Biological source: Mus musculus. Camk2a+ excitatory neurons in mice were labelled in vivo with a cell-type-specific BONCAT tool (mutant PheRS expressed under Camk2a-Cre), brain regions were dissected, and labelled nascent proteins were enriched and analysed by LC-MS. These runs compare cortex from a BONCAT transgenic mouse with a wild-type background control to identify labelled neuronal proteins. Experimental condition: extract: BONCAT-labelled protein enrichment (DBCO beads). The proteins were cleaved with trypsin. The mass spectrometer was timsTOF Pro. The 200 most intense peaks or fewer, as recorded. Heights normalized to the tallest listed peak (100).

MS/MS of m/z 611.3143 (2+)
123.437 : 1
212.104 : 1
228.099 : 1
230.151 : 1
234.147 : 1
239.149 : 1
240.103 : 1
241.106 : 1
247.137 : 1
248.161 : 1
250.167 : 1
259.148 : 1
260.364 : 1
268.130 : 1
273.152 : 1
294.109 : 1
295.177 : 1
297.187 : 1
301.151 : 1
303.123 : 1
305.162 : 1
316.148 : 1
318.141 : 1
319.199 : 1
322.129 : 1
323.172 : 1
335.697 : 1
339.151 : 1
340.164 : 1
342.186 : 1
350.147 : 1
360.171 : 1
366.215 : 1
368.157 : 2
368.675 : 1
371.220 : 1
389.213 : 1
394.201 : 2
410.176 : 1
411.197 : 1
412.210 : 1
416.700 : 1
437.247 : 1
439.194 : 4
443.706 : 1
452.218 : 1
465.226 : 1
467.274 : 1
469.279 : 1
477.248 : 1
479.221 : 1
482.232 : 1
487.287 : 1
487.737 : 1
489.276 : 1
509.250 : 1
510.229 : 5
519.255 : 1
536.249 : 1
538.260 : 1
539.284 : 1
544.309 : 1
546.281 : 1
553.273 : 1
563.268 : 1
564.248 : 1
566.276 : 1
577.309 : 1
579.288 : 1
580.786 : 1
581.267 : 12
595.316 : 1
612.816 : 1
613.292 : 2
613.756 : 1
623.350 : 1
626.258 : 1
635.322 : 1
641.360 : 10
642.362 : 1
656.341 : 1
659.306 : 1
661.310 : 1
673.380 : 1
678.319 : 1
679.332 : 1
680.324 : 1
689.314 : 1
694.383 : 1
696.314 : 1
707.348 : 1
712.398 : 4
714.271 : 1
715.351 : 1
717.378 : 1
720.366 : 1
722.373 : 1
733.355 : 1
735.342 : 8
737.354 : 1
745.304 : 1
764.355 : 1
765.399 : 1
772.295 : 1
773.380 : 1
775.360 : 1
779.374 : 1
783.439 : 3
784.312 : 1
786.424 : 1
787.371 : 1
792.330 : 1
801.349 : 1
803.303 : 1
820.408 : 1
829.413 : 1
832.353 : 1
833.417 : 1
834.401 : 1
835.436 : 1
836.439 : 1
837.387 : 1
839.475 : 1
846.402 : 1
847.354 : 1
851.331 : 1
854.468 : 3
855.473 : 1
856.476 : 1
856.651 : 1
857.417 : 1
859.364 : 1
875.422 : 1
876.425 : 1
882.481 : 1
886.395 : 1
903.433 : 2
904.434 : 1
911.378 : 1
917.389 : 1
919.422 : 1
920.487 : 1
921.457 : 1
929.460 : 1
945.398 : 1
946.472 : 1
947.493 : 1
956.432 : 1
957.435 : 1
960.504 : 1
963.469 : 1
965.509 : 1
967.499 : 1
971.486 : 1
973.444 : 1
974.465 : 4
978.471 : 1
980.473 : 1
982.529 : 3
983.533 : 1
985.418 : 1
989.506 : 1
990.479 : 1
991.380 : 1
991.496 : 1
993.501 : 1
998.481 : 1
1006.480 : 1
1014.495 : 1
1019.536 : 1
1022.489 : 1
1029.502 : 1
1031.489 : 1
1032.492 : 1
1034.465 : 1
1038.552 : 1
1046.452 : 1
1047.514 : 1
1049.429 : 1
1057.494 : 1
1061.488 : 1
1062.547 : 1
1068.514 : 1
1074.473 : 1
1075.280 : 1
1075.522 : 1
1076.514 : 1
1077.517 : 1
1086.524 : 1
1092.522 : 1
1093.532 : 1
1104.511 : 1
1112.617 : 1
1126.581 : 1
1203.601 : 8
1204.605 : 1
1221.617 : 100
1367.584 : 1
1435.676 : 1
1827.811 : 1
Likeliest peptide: QE(-18.01)QAAAPGPAATK 0.90
Modifications: dehydration on E2; Formula: C52H84N16O18; Explained intensity: 79%; Bond coverage: 10 of 12; From protein: Cell cycle exit and neuronal differentiation protein 1 (Cend1, Q9JKC6); Taxon: Mus musculus
Interpreted peaks: 248.161 = y2 +TK | 319.199 = y3 +A | 487.287 = y5 +PA | 544.309 = y6 +G | 641.360 = y7 +P | 712.398 = y8 +A | 783.439 = y9 +A | 854.468 = y10 +A | 982.529 = y11 +Q | 368.157 = b3 +QE(-18.01)Q | 439.194 = b4 +A | 510.229 = b5 +A | 581.267 = b6 +A | 678.319 = b7 +P | 735.342 = b8 +G | 903.433 = b10 +PA | 974.465 = b11 +A | 1075.522 = b12 +T | 230.151 = y2-18 | 469.279 = y5-18 | 623.350 = y7-18 | 694.383 = y8-18 | 965.509 = y11-17 | 350.147 = b3-18 | 564.248 = b6-17 | 886.395 = b10-17 | 1057.494 = b12-18 | 212.104 = a2 | 340.164 = a3 | 411.197 = a4 | 482.232 = a5 | 553.273 = a6 | 707.348 = a8 | 946.472 = a11 | 1047.514 = a12 | 1221.617 = p | 323.172 = internal-APGP | 642.362 = y7 iso1 | 855.473 = y10 iso1 | 856.476 = y10 iso2 | 904.434 = b10 iso1 | 983.533 = y11 iso1